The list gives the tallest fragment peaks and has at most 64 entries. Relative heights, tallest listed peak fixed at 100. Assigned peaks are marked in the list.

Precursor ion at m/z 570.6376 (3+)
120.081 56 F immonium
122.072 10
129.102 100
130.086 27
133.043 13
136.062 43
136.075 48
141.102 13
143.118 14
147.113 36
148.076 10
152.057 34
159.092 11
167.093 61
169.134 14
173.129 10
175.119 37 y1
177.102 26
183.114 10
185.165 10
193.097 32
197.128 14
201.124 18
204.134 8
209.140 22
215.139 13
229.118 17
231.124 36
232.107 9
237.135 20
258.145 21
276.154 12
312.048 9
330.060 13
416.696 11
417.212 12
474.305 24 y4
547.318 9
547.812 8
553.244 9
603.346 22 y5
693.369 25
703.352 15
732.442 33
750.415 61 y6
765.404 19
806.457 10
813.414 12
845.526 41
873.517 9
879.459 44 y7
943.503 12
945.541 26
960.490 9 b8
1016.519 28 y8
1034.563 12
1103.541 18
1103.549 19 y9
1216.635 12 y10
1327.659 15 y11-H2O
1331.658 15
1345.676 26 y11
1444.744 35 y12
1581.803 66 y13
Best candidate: KHVELSHEFESLVR (prob. 0.99)
PTMs: none; Chemical formula: C76H120N22O23; Precursor mass error: +0.8 ppm; Backbone bonds with an ion: 11 of 13; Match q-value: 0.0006; Source protein: Aromatic-L-amino-acid decarboxylase (Ddc, O88533); Position in protein: 380-393; Taxon: Mus musculus; Neutral mass: 1708.891 Da; Order taken from the database: S11-V13

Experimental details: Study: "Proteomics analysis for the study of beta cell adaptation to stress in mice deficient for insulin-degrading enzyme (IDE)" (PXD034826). The origin of the sample is Mus musculus. The study asks how deficiency of insulin-degrading enzyme (IDE) affects protein homeostasis and the unfolded protein response in pancreatic beta cells. Islets from three IDE knockout and three wild-type non-obese diabetic (NOD) mice were compared by label-free proteomics, each sample injected three times. Experimental condition: strain: NOD; material: pancreatic islets. Protease used: trypsin. The data come from timsTOF. These are deconvoluted peaks, so an ion of higher charge, the precursor included, can appear at its 1+ m/z.